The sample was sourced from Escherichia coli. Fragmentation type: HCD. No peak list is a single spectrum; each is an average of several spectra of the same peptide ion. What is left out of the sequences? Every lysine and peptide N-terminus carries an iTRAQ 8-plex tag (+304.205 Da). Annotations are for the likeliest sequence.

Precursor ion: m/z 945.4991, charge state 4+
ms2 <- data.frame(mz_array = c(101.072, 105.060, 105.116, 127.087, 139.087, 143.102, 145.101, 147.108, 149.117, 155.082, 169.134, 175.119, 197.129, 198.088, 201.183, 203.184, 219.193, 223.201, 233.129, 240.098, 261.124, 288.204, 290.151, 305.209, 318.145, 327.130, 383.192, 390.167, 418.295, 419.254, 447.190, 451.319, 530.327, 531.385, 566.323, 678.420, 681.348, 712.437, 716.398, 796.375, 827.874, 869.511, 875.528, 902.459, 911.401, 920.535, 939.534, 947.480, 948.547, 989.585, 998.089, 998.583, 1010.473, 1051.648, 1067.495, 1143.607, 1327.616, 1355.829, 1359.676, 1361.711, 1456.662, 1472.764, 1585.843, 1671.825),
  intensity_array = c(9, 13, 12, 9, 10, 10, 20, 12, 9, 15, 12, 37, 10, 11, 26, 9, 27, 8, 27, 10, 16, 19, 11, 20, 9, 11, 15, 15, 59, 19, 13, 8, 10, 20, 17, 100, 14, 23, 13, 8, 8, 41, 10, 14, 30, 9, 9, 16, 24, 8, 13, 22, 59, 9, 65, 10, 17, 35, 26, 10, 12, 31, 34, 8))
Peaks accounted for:
imm Q	101.072
GP-28 internal	127.087
GP internal	155.082
PV-28 internal	169.134
y(1)	175.119
PV internal	197.129
PY-28 internal	233.129
PY internal	261.124
cleaved tag	305.209
GPY internal	318.145
DPN internal	327.130
PVAD internal	383.192
PYE internal	390.167
b(1)	419.254
GPYE internal	447.190
b(2)	566.323
y(9)(2+)	678.420
b(3)	681.348
y(6)	712.437
b(4)	796.375
y(13)(2+)	869.511
b(5)	911.401
y(15)-18(2+)	939.534
y(15)(2+)	948.547
y(16)(2+)	998.089
y(16)(2+)+i	998.583
b(6)	1010.473
b(7)	1067.495
b(9)	1327.616
y(9)	1355.829
b(10)	1456.662
Sequence: NFN[Deamidated]DDVGPYEQSLVGTPVADPNKPLEVVR 99%
Mods: deamidation on N3
Elemental formula: C154[13C]14H264N42[15N]2O54
Bond coverage: 15 of 28
Protein: Hydrogenase-2 large chain (hybC, P0ACE0)
Species: Escherichia coli